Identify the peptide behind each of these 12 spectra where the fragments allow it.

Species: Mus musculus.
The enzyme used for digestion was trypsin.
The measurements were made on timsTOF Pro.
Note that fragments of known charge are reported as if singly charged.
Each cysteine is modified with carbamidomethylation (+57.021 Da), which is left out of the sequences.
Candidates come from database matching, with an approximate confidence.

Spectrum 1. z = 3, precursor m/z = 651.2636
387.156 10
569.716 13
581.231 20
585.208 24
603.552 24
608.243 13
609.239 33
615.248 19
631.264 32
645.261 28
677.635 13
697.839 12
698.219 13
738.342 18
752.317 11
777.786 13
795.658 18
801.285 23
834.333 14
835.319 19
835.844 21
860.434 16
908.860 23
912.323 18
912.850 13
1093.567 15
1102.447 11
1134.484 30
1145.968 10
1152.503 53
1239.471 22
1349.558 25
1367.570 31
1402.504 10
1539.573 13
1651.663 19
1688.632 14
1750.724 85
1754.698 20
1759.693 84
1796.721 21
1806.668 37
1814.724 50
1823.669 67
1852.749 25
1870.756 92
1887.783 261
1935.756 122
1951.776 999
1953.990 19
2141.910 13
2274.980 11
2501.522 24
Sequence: HM(+15.99)NADTDYSIAEAAFNK with a calcium ion in place of two protons (+37.947 Da); the site is not settled (0.30)
Fragment annotation:
b5 585.208
b11-H2O 2+ 609.239
precursor-H2O 3+ 645.261
b7 801.285
y15 2+ 834.333
y10-NH3 1134.484
y12-H2O 1349.558
y12 1367.570
b12 1402.504
y16-CH4SO 1750.724
y16-H2O 1796.721
y16 1814.724
precursor 1951.776

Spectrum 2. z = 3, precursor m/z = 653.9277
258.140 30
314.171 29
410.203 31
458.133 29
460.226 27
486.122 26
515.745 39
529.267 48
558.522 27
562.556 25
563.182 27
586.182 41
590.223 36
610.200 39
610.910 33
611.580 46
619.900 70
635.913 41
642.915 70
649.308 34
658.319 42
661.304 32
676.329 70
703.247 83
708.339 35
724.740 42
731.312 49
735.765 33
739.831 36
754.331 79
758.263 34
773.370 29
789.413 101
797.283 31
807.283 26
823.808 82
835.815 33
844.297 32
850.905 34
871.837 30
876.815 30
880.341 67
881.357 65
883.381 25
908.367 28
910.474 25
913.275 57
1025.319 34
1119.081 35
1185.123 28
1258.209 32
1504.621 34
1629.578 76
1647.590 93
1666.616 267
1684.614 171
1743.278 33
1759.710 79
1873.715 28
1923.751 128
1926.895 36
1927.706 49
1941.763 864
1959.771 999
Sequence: EAINQGM(+15.99)DEELERDEK plus a calcium ion in place of two protons (+37.947 Da), site not determined (0.40)
Fragment annotation:
y2-H2O 258.140
b3 314.171
b4-H2O 410.203
y8-NH3 2+ 515.745
y4-H2O 529.267
y5-H2O 658.319
y5 676.329
y6 789.413
y13 2+ 823.808
y14-NH3 2+ 871.837
b9-NH3 1025.319
y13-NH3 1629.578
b14-H2O 1666.616
b14 1684.614
y14 1759.710

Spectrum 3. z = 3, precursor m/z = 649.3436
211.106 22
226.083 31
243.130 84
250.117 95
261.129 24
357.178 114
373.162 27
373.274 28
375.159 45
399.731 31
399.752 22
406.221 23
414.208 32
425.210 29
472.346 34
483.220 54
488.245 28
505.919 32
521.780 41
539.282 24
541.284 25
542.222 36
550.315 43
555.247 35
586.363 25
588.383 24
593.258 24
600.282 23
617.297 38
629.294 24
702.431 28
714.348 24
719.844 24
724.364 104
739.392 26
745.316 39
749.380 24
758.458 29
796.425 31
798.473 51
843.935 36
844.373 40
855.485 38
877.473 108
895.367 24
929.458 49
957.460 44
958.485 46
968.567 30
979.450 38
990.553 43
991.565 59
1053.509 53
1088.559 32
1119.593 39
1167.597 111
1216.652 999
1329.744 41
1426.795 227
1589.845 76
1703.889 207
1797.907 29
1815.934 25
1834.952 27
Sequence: LENYPIPELGPNDVLLK + a sodium ion in place of a proton (+21.982 Da) (site open) (0.90)
Source protein: Sorbitol dehydrogenase (Sord, Q64442)
Residues: 22-38
Organism: Mus musculus
Fragment annotation:
b2 243.130
b3 357.178
y3 373.274
y7 2+ 399.731
y4 472.346
internal-NYPI 488.245
internal-PNDVL 539.282
b5 617.297
y7 798.473
y15-NH3 2+ 843.935
y8 855.485
y9 968.567
y10 1119.593
y11 1216.652
y12 1329.744
y13 1426.795
y14 1589.845
y15 1703.889
y16-NH3 1815.934

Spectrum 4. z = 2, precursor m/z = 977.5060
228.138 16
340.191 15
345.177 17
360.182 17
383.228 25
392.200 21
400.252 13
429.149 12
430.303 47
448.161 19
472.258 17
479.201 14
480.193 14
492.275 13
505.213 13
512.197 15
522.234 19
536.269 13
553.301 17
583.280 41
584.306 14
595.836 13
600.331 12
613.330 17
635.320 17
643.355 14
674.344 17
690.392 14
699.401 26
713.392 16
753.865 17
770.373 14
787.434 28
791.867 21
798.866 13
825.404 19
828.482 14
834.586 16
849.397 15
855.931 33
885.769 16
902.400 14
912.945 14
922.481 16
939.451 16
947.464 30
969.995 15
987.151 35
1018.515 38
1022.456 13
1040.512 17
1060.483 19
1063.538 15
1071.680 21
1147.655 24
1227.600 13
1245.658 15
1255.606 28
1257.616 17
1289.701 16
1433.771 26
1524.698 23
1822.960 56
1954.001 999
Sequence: MLNYIEQEVIGPDGLIK and a sodium ion in place of a proton (+21.982 Da), position not fixed by the fragments (0.40)
Fragment annotation:
y4 430.303
b4-NH3 505.213
b4 522.234
b5 635.320
y7 699.401
a10 1227.600
b10 1255.606
b13 1524.698
y16 1822.960
precursor 1954.001

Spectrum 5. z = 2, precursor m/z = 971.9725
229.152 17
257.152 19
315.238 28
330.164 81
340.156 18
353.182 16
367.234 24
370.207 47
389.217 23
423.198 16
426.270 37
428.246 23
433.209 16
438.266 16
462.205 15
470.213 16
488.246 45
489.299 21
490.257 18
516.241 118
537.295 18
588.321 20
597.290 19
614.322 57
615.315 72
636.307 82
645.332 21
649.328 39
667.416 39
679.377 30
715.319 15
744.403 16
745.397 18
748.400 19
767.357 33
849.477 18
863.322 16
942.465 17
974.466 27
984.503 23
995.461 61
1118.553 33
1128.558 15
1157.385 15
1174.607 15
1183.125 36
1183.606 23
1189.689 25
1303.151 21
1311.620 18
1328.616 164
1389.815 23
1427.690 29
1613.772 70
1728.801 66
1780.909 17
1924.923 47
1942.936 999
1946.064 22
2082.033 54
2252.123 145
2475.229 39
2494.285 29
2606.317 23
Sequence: TIDWVSFVEVMPQNQK + a sodium ion in place of a proton (+21.982 Da) (site open) (0.40)
Fragment annotation:
b3 330.164
y3 389.217
a4 488.246
b4 516.241
y5-NH3 597.290
y5 614.322
b5 615.315
y8 995.461
b11-H2O 1311.620
y11 1328.616
y12 1427.690
y13 1613.772
y14 1728.801
precursor 1942.936

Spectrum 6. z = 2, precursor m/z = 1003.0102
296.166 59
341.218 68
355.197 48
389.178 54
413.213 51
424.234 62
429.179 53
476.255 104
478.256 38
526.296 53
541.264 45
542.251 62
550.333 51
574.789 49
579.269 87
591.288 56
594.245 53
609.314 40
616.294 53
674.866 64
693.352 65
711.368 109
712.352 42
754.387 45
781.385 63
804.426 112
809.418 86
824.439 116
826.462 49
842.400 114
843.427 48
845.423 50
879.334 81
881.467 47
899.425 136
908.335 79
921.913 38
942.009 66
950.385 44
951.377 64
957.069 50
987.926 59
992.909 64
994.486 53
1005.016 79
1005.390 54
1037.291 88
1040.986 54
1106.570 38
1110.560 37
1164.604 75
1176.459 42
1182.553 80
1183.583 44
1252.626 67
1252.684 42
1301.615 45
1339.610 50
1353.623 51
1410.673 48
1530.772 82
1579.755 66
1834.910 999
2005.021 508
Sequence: GLP(+15.99)GALGEIGPQGPPGDPGFR (0.35)
Fragment annotation:
y4 476.255
y5 591.288
b8-H2O 693.352
b8 711.368
y14 2+ 712.352
b9 824.439
y8 842.400
b10 881.467
y9 899.425
precursor-NH3 2+ 994.486
b12 1106.570
y19 1834.910

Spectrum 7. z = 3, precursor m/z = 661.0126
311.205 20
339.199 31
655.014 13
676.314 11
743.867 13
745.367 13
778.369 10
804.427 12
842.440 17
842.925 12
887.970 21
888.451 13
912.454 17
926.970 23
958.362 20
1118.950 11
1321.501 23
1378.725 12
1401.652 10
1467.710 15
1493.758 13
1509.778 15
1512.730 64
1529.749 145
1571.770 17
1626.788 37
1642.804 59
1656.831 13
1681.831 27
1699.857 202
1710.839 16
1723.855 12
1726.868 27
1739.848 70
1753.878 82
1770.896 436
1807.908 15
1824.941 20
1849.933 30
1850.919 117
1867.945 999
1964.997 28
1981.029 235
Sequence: no confident match

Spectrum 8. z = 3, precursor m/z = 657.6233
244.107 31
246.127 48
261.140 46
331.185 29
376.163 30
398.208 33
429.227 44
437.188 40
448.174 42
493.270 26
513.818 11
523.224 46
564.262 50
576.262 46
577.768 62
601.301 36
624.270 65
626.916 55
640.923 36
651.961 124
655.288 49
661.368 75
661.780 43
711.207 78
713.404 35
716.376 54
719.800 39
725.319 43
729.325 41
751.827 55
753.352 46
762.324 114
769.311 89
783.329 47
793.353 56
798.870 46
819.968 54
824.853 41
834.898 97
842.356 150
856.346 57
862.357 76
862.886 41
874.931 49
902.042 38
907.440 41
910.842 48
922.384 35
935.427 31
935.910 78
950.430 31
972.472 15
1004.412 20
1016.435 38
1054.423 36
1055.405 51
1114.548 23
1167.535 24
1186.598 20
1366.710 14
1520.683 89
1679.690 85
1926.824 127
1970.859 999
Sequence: TWYANEIHNLQDAETK, carrying a potassium ion in place of a proton (+37.956 Da) at an undetermined site (0.40)
Fragment annotation:
precursor-NH3 3+ 651.961
y12 2+ 725.319
y13-H2O 2+ 751.827
b12 2+ 762.324
y7 842.356
b14 2+ 862.357
y15 2+ 935.427
y13 1520.683
precursor 1970.859

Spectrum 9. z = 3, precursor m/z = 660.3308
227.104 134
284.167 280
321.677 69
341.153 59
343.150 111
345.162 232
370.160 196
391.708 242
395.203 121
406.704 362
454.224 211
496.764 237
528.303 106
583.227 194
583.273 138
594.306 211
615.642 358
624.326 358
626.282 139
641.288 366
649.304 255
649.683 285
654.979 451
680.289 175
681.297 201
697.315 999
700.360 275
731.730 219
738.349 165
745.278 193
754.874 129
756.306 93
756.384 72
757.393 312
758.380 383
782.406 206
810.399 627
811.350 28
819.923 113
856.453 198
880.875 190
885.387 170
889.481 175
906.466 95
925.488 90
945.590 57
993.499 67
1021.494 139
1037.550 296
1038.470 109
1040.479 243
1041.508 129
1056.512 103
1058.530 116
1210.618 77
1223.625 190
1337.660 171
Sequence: KN(-17.03)DIENILNWNVMQHK (0.65) or KNDIEN(-17.03)ILNWNVMQHK (0.05)
Fragment annotation for the first candidate:
y2 284.167
y5 2+ 321.677
internal-NVM 345.162
y3-NH3 395.203
b4 454.224
b5 583.273
b6-NH3 680.289
b6 697.315
y12-NH3 2+ 754.874
y6 756.384
a7 782.406
b7 810.399
y13 2+ 819.923
b8-NH3 906.466
y8 1056.512
b10 1223.625
b11 1337.660

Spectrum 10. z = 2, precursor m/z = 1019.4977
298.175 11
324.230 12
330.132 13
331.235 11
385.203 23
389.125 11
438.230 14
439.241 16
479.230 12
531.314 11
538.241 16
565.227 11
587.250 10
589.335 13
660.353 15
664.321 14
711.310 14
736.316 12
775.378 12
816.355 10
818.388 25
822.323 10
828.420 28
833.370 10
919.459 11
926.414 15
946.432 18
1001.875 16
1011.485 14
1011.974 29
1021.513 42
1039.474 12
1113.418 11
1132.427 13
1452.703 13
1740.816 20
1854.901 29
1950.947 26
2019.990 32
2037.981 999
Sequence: SPLSAEELTAIEDEGVLDK + a sodium ion in place of a proton (+21.982 Da) (site open) (0.40)
Fragment annotation:
b3 298.175
b4 385.203
b5-H2O 438.230
y5 531.314
y6 660.353
b7 736.316
y7 775.378
y15-H2O 2+ 818.388
y16 1740.816
y18 1950.947
precursor 2037.981

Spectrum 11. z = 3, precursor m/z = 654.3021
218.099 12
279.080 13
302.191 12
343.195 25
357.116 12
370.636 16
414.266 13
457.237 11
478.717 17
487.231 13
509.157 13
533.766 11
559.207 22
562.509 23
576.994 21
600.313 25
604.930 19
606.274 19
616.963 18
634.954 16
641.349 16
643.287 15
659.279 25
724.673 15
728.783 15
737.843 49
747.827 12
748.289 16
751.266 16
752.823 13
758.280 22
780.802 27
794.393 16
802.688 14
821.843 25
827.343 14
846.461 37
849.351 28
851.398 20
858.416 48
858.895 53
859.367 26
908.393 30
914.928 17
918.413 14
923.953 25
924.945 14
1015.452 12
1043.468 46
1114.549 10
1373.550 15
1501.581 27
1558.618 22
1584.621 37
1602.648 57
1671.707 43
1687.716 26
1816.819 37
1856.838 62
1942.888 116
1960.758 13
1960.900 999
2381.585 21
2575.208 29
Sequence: NMQIGASLFDEEGATIVK + a calcium ion in place of two protons (+37.947 Da) (site open) (0.40)
Fragment annotation:
a2 218.099
b3-NH3 357.116
b4 487.231
y14 2+ 737.843
y15 2+ 794.393
y8 846.461
y16 2+ 858.416
y17-H2O 2+ 914.928
b12 1373.550
b14 1501.581
b15-H2O 1584.621
b15 1602.648
precursor 1960.900

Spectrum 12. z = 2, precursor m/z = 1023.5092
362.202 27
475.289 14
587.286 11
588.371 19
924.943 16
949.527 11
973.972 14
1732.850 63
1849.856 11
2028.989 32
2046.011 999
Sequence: VVDGSFFSEEPLELLSQK + a sodium ion in place of a proton (+21.982 Da) (site open) (0.40)
Fragment annotation:
y3 362.202
y4 475.289
b6-H2O 587.286
y5 588.371
y17 2+ 973.972
y15 1732.850
precursor 2046.011